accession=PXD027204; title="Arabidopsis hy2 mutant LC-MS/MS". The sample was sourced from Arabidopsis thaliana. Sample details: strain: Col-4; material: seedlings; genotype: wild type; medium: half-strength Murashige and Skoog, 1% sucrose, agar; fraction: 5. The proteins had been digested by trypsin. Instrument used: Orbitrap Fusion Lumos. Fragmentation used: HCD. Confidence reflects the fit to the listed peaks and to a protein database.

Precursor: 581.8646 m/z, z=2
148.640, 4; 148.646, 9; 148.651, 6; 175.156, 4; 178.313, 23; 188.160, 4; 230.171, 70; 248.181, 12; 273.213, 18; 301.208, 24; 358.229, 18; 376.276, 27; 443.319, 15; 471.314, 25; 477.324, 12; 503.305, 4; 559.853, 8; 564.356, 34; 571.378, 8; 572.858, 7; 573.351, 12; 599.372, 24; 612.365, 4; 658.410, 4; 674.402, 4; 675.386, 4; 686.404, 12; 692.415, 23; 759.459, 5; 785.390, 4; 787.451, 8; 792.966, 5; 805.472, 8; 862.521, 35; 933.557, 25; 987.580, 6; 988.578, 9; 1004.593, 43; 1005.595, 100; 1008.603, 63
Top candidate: [TMT6plex]-AGLQSTK[TMT6plex] - 0.99
Modified residues: a TMT 6/10/11-plex tag on the N-terminus and a TMT 6/10/11-plex tag on K7
Calculated monoisotopic mass: 1161.7123 Da
Matched intensity: 54%
Precursor neutral mass: 1161.715 Da
Stretches of unproven order: none
Assignments:
- intact tag, 230.171
- a1, 273.213
- b1, 301.208
- b2, 358.229
- y1, 376.276
- a3, 443.319
- b3, 471.314
- y2, 477.324
- y3, 564.356
- a4, 571.378
- parent-H2O^2, 572.858
- parent-NH3^2, 573.351
- b4, 599.372
- a5, 658.410
- y4-H2O, 674.402
- y4-NH3, 675.386
- b5, 686.404
- y4, 692.415
- a6, 759.459
- b6, 787.451
- y6, 862.521